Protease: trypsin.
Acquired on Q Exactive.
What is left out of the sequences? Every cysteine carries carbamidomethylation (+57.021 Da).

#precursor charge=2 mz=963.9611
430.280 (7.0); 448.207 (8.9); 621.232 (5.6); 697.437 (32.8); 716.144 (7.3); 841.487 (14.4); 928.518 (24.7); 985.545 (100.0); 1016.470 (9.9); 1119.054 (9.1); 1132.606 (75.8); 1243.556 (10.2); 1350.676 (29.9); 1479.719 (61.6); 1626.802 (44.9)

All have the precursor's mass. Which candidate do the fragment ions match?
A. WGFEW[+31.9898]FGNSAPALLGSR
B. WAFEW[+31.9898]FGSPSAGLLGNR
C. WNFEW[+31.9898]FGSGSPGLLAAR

Option C. b and y ions that find a matching peak: 1 for A, 0 for B and 10 for C.

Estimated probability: 90%
Annotated peaks: y11 (985.545); y12 (1132.606); y14 (1479.719); y15 (1626.802); y7 (697.437); y13 (1350.676); y10 (928.518); y9 (841.487); b3 (448.207); y4 (430.280)